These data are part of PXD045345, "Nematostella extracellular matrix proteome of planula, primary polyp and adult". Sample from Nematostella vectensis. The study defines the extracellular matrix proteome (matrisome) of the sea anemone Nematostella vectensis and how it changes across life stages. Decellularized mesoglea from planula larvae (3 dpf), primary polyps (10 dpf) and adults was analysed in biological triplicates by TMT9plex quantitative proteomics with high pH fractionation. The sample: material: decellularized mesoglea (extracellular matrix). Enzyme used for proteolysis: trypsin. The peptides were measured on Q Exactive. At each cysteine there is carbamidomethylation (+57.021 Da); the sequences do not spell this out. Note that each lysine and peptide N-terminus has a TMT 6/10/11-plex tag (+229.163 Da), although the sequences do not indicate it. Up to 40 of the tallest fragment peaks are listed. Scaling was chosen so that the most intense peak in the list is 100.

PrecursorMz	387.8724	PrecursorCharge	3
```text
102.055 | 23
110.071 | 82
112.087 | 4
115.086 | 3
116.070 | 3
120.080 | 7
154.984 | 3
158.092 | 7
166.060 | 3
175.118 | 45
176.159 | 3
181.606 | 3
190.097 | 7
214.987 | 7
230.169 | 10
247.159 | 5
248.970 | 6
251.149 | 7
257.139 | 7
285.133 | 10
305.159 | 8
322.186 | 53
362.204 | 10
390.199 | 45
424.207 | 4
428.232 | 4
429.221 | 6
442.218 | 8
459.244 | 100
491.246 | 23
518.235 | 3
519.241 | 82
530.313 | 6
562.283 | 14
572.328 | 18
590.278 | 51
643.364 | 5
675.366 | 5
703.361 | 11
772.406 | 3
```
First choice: CEALHFR (prob. 99%)
Formula: C48[13C]4H81N14[15N]O13S | Mass error: -0.8 ppm | Share of listed intensity explained: 90% | Backbone bonds with an ion: 6 of 6 | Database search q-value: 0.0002 | Protein match: Arginyl-tRNA--protein transferase 1 (NEMVEDRAFT_v1g216527, A7SRZ7) | Taxon: Nematostella vectensis | Residues whose order the peaks leave open: none
Assigned peaks: [(102.055, "imm E"), (110.071, "imm H"), (112.087, "imm R-NH3"), (120.080, "imm F"), (158.092, "y1-NH3"), (175.118, "y1"), (230.169, "tag ion"), (251.149, "internal-LH"), (257.139, "internal-HF-CO"), (285.133, "internal-HF"), (305.159, "y2-NH3"), (322.186, "y2"), (362.204, "a1"), (390.199, "b1"), (442.218, "y3-NH3"), (459.244, "y3"), (491.246, "a2"), (519.241, "b2"), (562.283, "a3"), (572.328, "y4"), (590.278, "b3"), (643.364, "y5"), (675.366, "a4"), (703.361, "b4"), (772.406, "y6")]